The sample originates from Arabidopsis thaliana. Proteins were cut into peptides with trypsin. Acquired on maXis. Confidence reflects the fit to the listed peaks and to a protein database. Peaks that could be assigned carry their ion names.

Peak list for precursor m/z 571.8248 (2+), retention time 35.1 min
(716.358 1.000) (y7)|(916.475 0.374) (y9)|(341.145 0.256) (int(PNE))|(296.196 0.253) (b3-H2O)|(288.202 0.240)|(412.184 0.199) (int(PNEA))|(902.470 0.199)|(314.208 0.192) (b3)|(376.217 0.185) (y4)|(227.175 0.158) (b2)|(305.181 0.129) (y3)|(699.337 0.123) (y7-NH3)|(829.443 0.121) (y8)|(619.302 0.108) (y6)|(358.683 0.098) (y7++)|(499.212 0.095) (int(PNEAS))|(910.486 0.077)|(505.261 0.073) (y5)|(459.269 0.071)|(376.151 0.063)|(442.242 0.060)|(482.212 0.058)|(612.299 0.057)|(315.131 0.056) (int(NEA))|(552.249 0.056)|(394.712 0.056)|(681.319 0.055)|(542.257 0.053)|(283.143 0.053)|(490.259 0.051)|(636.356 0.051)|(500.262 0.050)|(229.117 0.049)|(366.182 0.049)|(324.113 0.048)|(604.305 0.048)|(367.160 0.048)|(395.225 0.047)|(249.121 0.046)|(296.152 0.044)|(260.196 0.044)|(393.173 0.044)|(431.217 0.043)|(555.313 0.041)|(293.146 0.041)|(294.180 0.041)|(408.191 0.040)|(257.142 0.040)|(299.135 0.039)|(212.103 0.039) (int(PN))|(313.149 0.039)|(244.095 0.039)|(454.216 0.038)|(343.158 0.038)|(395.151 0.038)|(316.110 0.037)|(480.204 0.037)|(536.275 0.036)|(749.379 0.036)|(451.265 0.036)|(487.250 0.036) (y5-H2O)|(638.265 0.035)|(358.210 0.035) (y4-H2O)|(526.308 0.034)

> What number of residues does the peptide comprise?
The peptide is 11 residues long.

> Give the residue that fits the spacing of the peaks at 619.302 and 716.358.
Here the gap is 97.056, a match for proline (P) with its residue mass of 97.053.

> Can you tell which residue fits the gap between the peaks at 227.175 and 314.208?
Observed 87.033, residue mass 87.032, matched to serine (S).

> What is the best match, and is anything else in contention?
LLSLPNEASAK (confidence 99%)

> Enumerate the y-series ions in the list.
y3, y4, y5, y6, y7, y8 and y9.

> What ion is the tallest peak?
m/z 716.358 is y7: the last 7 residues (PNEASAK), charge 1+.

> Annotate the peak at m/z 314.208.
The signal at m/z 314.208 corresponds to b3, namely the first 3 residues (LLS), charge 1+.

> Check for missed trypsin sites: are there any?
The peptide contains none.